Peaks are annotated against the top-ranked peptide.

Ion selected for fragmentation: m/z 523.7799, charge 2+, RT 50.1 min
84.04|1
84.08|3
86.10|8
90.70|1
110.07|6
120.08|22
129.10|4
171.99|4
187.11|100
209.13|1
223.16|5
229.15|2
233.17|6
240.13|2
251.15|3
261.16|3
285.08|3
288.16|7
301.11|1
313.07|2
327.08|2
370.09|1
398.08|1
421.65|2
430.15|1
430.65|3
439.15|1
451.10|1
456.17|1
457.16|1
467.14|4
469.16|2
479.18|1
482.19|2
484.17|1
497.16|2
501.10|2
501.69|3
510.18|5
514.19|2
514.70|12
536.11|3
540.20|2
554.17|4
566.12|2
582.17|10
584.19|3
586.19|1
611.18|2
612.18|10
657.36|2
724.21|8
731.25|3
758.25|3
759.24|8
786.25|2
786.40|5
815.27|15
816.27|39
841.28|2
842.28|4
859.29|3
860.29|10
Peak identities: 84.04 = immonium E-H2O | 84.08 = immonium K-NH3 | 86.10 = immonium L/I | 120.08 = immonium F | 229.15 = y2 | 233.17 = a2 | 261.16 = b2 | 657.36 = y6 | 786.40 = y7
Best match: FLEGDQKPL
Assignment confidence: probable, 90%
Competing matches: none found
Formula: C48H75N11O15; Theoretical neutral mass: 1045.5444 Da; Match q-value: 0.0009; Protein: Probable rRNA-processing protein EBP2 (EBNA1BP2, Q99848); Organism: Homo sapiens

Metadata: The sample was obtained from Homo sapiens. Sample details: run type: fraction series; strain: SK-N-MC expressing HLA-A*02:01; material: cells; health: Ewing sarcoma; treatment: interferon gamma; dose: 100 IU/mL; time: 24 h; extract: HLA class I peptides (bb7.2 immunoprecipitation); fraction: 6. Note that the peptides were measured with no protease digestion. The mass spectrometer used was Orbitrap Fusion, with HCD as the fragmentation method.